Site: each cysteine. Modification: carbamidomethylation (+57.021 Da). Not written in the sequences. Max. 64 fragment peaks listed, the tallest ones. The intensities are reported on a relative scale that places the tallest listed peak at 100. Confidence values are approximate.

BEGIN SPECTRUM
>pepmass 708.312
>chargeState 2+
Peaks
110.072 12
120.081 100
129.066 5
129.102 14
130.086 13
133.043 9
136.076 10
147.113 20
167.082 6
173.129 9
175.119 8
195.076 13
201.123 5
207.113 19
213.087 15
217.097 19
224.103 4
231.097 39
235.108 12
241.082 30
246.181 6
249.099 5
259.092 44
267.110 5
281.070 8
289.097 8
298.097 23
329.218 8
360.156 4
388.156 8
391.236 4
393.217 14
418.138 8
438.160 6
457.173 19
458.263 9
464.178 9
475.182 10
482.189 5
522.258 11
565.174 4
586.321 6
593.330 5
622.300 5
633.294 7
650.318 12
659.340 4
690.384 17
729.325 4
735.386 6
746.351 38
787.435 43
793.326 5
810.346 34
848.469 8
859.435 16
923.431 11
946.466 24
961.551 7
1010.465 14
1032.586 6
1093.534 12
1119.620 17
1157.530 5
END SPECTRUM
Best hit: EEFSLCQEM(+15.99)VK
Conf.: near certain, 99%
Formula: C59H94N14O22S2; Theoretical neutral mass: 1414.6109 Da; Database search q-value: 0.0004
Peak labels: y_1 +K 147.113, y_2 +V 246.181, y_3 +M(+15.99) 393.217, y_4 +E 522.258, y_5 +Q 650.318, y_6 +C 810.346, y_7 +L 923.431, y_8 +S 1010.465, y_9 +F 1157.530, b_2 +EE 259.092, y_1-18 129.102, y_1-17 130.086, y_3-64 329.218, y_4-64 458.263, y_5-64 586.321, y_5-17 633.294, y_6-64 746.351, y_6-17 793.326, y_7-64 859.435, y_8-64 946.466, y_9-64 1093.534, b_2-18 241.082, b_4-18 475.182, a_2 231.097, internal SL-28 173.129, internal SL 201.123, internal FS-28 207.113, internal FS-18 217.097, internal FS 235.108, internal CQ 289.097, internal CQE 418.138, internal CQEM(+15.99) 565.174, imm(F) 120.081, imm(C(cam)) 133.043

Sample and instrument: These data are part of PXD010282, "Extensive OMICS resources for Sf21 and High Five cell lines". Organisms in this study: Spodoptera frugiperda and Trichoplusia ni. Recorded for this sample: strain: Sf21; material: cells; extract: tryptic peptides, high pH reversed-phase prefractionated; method: MaxQuant Andromeda peak list, HCD FTMS. The protease used was trypsin. Multiply charged fragments may be listed at their singly charged m/z, since the data were charge-deconvoluted.